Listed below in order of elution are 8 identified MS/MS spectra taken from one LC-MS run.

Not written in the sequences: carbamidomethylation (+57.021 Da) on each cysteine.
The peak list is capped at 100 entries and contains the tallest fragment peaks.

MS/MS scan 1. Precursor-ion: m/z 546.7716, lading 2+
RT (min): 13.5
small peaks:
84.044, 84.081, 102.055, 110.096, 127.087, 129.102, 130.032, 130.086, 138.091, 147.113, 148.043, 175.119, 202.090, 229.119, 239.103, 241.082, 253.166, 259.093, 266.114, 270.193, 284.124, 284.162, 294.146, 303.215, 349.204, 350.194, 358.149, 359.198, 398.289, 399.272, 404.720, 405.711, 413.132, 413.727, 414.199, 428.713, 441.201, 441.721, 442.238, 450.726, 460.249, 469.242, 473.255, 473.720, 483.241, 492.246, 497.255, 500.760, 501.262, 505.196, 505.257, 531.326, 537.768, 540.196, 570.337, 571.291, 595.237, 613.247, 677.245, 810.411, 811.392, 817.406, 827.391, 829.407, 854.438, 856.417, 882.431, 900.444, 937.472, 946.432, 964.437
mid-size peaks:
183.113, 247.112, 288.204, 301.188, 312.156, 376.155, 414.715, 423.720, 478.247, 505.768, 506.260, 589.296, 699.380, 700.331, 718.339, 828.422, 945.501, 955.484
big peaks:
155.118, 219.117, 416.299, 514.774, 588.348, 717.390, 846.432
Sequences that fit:
- M[Oxidation]VEEGDLRK (confidence 0.99)
Residues the ladder does not order: none
Annotation: 84.044 = imm(E-H2O), 84.081 = imm(K-NH3), 102.055 = imm(E), 129.102 = y1-H2O, 130.086 = y1-NH3, 147.113 = y1, 183.113 = b2-CH4SO, 219.117 = a2, 229.119 = internal VE, 241.082 = internal EE-H2O, 247.112 = b2, 259.093 = internal EE, 270.193 = internal LR, 303.215 = y2, 312.156 = b3-CH4SO, 350.194 = y6-H2O(2+), 359.198 = y6(2+), 376.155 = b3, 398.289 = y3-H2O, 399.272 = y3-NH3, 414.715 = y7-H2O(2+), 416.299 = y3, 423.720 = y7(2+), 441.201 = b4-CH4SO, 473.255 = y8(2+), 473.720 = b8(2+), 505.196 = b4, 514.774 = precursor-CH4SO(2+), 531.326 = y4, 537.768 = precursor-H2O(2+), 570.337 = y5-H2O, 588.348 = y5, 613.247 = b6-CH4SO, 677.245 = b6, 699.380 = y6-H2O, 717.390 = y6, 828.422 = y7-H2O, 829.407 = y7-NH3, 846.432 = y7, 882.431 = b8-CH4SO, 945.501 = y8, 946.432 = b8

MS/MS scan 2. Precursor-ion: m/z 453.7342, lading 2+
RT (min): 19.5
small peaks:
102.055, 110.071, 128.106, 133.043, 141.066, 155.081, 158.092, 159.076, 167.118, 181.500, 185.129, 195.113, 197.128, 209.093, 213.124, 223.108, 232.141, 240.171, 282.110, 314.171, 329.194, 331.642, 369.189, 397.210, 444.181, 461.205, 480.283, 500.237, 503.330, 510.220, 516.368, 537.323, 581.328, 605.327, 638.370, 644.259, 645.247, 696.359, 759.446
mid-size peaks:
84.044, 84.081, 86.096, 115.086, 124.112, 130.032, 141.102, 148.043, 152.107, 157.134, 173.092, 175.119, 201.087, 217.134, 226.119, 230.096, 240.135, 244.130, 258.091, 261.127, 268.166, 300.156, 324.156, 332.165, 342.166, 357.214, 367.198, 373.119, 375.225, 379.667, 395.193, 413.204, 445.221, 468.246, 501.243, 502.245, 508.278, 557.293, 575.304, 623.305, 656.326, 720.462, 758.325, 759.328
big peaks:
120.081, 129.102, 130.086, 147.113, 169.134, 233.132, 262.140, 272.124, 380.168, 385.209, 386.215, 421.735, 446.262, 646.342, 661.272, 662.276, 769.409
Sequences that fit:
- M[Oxidation]IAEAIDK (confidence 0.99)
Residues the ladder does not order: M1-I2
Annotation: 84.044 = imm(E-H2O), 84.081 = imm(K-NH3), 86.096 = imm(L/I), 102.055 = imm(E), 129.102 = y1-H2O, 130.086 = y1-NH3, 147.113 = y1, 197.128 = b2-CH4SO, 233.132 = a2, 244.130 = y2-H2O, 261.127 = b2, 262.140 = y2, 268.166 = b3-CH4SO, 272.124 = internal AEA, 300.156 = internal AID, 314.171 = internal IAE, 332.165 = b3, 357.214 = y3-H2O, 375.225 = y3, 385.209 = internal IAEA, 397.210 = b4-CH4SO, 421.735 = precursor-CH4SO(2+), 445.221 = precursor-NH3(2+), 446.262 = y4, 461.205 = b4, 468.246 = b5-CH4SO, 557.293 = y5-H2O, 575.304 = y5, 581.328 = b6-CH4SO, 646.342 = y6, 696.359 = b7-CH4SO

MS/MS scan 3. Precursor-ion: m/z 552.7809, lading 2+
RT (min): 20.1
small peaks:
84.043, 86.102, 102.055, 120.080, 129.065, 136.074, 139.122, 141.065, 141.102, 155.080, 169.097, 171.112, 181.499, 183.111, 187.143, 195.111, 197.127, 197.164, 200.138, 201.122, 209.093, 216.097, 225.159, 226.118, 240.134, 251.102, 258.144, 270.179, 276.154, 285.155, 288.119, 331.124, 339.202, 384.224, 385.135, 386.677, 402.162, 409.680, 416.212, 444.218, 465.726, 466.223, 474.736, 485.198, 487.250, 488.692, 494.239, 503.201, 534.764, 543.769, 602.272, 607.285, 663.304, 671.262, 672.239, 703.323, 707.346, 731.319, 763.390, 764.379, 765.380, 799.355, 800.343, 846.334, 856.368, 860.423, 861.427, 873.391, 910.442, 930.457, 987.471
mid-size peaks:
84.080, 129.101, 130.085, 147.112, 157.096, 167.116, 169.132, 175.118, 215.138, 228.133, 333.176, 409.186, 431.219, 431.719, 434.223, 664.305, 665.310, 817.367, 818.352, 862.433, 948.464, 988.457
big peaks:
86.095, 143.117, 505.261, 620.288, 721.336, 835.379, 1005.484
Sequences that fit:
- VGINTDATGEK (confidence 0.99)
Residues the ladder does not order: none
Annotation: 84.043 = imm(E-H2O), 84.080 = imm(K-NH3), 86.095 = imm(L/I), 102.055 = imm(E), 129.101 = a2, 130.085 = y1-NH3, 143.117 = internal GI-CO, 147.112 = y1, 157.096 = b2, 171.112 = internal GI, 200.138 = internal IN-CO, 216.097 = internal NT, 228.133 = internal IN, 258.144 = y2-H2O, 270.179 = b3, 276.154 = y2, 285.155 = internal GIN, 288.119 = internal TDA, 331.124 = internal NTD, 333.176 = y3, 384.224 = b4, 402.162 = internal NTDA, 409.186 = y8-H2O(2+), 409.680 = y8-NH3(2+), 416.212 = y4-H2O, 434.223 = y4, 465.726 = y9-H2O(2+), 466.223 = y9-NH3(2+), 474.736 = y9(2+), 487.250 = y5-H2O, 494.239 = y10-H2O(2+), 505.261 = y5, 543.769 = precursor-H2O(2+), 602.272 = y6-H2O, 620.288 = y6, 703.323 = y7-H2O, 721.336 = y7, 817.367 = y8-H2O, 818.352 = y8-NH3, 835.379 = y8, 930.457 = y9-H2O, 948.464 = y9, 987.471 = y10-H2O, 988.457 = y10-NH3, 1005.484 = y10

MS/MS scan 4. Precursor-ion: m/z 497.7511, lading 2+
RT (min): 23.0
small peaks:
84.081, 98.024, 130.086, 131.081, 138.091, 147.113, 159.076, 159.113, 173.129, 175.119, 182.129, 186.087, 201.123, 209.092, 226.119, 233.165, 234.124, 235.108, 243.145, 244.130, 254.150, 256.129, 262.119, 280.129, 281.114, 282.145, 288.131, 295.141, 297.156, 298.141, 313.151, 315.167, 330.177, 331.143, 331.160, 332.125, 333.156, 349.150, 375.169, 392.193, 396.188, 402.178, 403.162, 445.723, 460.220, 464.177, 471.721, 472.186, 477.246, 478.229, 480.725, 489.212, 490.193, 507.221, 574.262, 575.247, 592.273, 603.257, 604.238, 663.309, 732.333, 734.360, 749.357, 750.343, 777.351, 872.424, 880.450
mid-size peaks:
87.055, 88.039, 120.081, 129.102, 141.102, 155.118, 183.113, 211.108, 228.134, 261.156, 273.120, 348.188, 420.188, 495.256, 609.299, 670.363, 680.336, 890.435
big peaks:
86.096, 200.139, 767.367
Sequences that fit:
- NLSANFSNK (confidence 0.99)
Residues the ladder does not order: none
Annotation: 84.081 = imm(K-NH3), 86.096 = imm(L/I), 87.055 = a1, 120.081 = imm(F), 129.102 = y1-H2O, 130.086 = y1-NH3, 131.081 = internal SA-CO, 147.113 = y1, 159.076 = internal SA, 173.129 = internal LS-CO, 183.113 = internal LS-H2O, 186.087 = internal AN, 200.139 = a2, 201.123 = internal LS, 211.108 = b2-NH3, 228.134 = b2, 234.124 = internal NF-CO, 235.108 = internal FS, 243.145 = y2-H2O, 244.130 = y2-NH3, 261.156 = y2, 262.119 = internal NF, 273.120 = internal SAN, 297.156 = b3-H2O, 298.141 = b3-NH3, 315.167 = b3, 330.177 = y3-H2O, 331.143 = internal NFS-H2O, 331.160 = y3-NH3, 333.156 = internal ANF, 348.188 = y3, 349.150 = internal NFS, 420.188 = internal SANF, 477.246 = y4-H2O, 478.229 = y4-NH3, 495.256 = y4, 592.273 = y5-NH3, 609.299 = y5, 663.309 = y6-NH3, 680.336 = y6, 749.357 = y7-H2O, 750.343 = y7-NH3, 767.367 = y7, 880.450 = y8

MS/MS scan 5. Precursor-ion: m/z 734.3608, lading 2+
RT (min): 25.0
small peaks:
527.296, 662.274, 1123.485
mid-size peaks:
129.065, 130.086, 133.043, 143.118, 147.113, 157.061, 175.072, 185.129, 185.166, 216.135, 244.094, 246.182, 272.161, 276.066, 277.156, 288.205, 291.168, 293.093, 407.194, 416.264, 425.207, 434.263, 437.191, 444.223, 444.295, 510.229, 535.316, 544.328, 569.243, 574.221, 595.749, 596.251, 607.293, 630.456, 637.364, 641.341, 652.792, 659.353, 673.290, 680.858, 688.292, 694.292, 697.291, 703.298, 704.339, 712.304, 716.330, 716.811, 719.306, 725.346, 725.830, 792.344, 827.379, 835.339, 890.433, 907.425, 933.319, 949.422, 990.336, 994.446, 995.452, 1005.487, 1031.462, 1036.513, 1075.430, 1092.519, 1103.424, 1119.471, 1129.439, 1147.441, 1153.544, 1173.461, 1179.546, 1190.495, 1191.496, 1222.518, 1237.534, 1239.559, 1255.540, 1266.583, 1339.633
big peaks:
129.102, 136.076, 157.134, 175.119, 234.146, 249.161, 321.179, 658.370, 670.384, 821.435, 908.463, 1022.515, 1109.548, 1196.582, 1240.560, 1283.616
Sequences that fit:
- AISSSNSYNQQLR (confidence 0.99)
Residues the ladder does not order: A1-I2
Annotation: 136.076 = imm(Y), 157.134 = a2, 175.119 = y1, 185.129 = b2, 272.161 = b3, 288.205 = y2, 416.264 = y3, 527.296 = y4-NH3, 544.328 = y4, 641.341 = y5-NH3, 658.370 = y5, 792.344 = b8-H2O, 821.435 = y6, 908.463 = y7, 1005.487 = y8-NH3, 1022.515 = y8, 1092.519 = y9-NH3, 1109.548 = y9, 1179.546 = y10-NH3, 1196.582 = y10, 1266.583 = y11-NH3, 1283.616 = y11

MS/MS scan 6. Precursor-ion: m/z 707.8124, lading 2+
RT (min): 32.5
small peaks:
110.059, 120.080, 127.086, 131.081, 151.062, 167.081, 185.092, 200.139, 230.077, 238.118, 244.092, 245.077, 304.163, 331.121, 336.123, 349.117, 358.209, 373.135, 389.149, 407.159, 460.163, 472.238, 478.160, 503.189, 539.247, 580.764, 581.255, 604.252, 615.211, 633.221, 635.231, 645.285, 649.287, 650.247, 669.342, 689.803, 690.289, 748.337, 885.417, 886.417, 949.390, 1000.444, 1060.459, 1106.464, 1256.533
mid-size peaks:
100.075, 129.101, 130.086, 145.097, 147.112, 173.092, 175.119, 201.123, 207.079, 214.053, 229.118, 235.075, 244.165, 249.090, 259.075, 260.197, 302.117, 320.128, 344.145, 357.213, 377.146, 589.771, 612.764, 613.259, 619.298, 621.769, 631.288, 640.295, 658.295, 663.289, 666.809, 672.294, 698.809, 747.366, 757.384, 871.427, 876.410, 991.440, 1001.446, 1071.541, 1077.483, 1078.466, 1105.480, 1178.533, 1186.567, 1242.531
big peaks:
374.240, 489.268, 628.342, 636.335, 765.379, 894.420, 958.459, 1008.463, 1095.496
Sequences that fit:
- ATM[Oxidation]SNEEFDNLK (confidence 0.99)
Residues the ladder does not order: none
Annotation: 120.080 = imm(F), 129.101 = y1-H2O, 130.086 = y1-NH3, 145.097 = a2, 147.112 = y1, 173.092 = b2, 207.079 = internal M[Oxidation]S-CO, 230.077 = internal DN, 235.075 = internal M[Oxidation]S, 244.092 = internal NE, 249.090 = internal TM[Oxidation], 260.197 = y2, 302.117 = b3-H2O, 320.128 = b3, 336.123 = internal TM[Oxidation]S, 349.117 = internal M[Oxidation]SN, 357.213 = y3-NH3, 373.135 = internal NEE, 374.240 = y3, 377.146 = internal FDN, 389.149 = b4-H2O, 407.159 = b4, 472.238 = y4-NH3, 478.160 = internal M[Oxidation]SNE, 489.268 = y4, 503.189 = b5-H2O, 539.247 = y9-H2O(2+), 589.771 = y10-CH4SO(2+), 612.764 = y10-H2O(2+), 613.259 = y10-NH3(2+), 621.769 = y10(2+), 633.221 = b6-NH3, 636.335 = y5, 640.295 = y11-CH4SO(2+), 650.247 = b6, 663.289 = y11-H2O(2+), 672.294 = y11(2+), 698.809 = precursor-H2O(2+), 747.366 = y6-H2O, 765.379 = y6, 876.410 = y7-H2O, 894.420 = y7, 991.440 = y8-NH3, 1008.463 = y8, 1077.483 = y9-H2O, 1078.466 = y9-NH3, 1095.496 = y9, 1178.533 = y10-CH4SO, 1242.531 = y10

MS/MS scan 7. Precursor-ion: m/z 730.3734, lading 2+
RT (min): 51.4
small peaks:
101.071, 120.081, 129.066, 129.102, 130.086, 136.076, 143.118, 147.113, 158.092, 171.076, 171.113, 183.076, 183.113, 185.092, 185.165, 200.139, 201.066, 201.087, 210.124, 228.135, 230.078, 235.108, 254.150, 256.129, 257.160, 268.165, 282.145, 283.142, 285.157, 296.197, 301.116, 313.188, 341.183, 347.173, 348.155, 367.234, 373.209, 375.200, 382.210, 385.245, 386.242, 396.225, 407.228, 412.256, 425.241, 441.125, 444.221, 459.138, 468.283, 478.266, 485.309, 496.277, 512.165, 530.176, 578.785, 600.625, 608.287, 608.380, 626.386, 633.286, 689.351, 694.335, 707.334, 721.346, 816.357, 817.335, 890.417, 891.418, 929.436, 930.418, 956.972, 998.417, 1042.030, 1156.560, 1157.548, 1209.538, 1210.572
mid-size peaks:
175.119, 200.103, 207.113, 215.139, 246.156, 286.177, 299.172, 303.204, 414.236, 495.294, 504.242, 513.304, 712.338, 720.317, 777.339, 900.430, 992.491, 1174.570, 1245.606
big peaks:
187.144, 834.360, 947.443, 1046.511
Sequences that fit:
- TLAQVIGGSEEEAR (confidence 0.99)
Residues the ladder does not order: T1-L2
Annotation: 101.071 = imm(Q), 143.118 = internal IG-CO, 158.092 = y1-NH3, 171.113 = internal IG, 175.119 = y1, 183.076 = internal EA-H2O, 187.144 = a2, 200.103 = internal AQ, 200.139 = internal QV-CO, 201.087 = internal EA, 215.139 = b2, 228.135 = internal QV, 246.156 = y2, 268.165 = b3-H2O, 286.177 = b3, 299.172 = internal AQV, 313.188 = internal LAQ, 375.200 = y3, 386.242 = a4, 396.225 = b4-H2O, 412.256 = internal LAQV, 414.236 = b4, 485.309 = a5, 495.294 = b5-H2O, 496.277 = b5-NH3, 504.242 = y4, 513.304 = b5, 578.785 = y11-H2O(2+), 608.380 = b6-H2O, 626.386 = b6, 633.286 = y5, 720.317 = y6, 777.339 = y7, 816.357 = y8-H2O, 817.335 = y8-NH3, 834.360 = y8, 929.436 = y9-H2O, 930.418 = y9-NH3, 947.443 = y9, 1046.511 = y10, 1156.560 = y11-H2O, 1157.548 = y11-NH3, 1174.570 = y11, 1245.606 = y12

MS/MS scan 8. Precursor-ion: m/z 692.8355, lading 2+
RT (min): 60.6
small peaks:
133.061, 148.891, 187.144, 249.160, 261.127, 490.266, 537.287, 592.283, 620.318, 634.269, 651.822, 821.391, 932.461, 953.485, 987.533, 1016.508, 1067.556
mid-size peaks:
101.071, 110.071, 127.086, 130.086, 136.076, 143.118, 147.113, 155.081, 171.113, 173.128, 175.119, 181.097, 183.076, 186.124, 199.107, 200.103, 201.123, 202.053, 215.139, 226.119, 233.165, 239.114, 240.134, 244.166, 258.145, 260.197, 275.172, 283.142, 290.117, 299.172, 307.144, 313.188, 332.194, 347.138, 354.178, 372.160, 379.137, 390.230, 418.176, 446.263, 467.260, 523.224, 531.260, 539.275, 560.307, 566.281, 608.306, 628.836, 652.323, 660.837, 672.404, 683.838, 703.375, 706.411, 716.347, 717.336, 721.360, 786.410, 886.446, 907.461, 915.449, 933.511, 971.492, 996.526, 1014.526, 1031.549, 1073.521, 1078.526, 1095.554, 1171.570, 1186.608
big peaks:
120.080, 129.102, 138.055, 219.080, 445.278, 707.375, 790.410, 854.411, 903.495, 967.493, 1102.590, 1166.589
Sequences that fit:
- AM[Oxidation]AQLM[Oxidation]FDLGQK (confidence 0.99)
Residues the ladder does not order: A1-M2
Annotation: 101.071 = imm(Q), 120.080 = imm(F), 129.102 = y1-H2O, 130.086 = y1-NH3, 147.113 = y1, 155.081 = b2-CH4SO, 219.080 = b2, 226.119 = b3-CH4SO, 258.145 = y2-NH3, 275.172 = y2, 290.117 = b3, 299.172 = internal LGQ, 313.188 = internal AQL, 332.194 = y3, 347.138 = internal M[Oxidation]AQ, 354.178 = b4-CH4SO, 418.176 = b4, 445.278 = y4, 467.260 = b5-CH4SO, 523.224 = internal LM[Oxidation]FD, 531.260 = b5, 539.275 = y9-H2O(2+), 560.307 = y5, 660.837 = precursor-CH4SO(2+), 707.375 = y6, 790.410 = y7-CH4SO, 854.411 = y7, 903.495 = y8-CH4SO, 967.493 = y8, 1031.549 = y9-CH4SO, 1078.526 = y9-NH3, 1095.554 = y9, 1102.590 = y10-CH4SO, 1166.589 = y10

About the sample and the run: The sample derives from Lathyrus oleraceus. The sample: material: chloroplast membrane fraction; extract: sucrose gradient membrane fraction, in-gel tryptic digest. Protein cleavage by trypsin. Instrument used: Orbitrap Eclipse.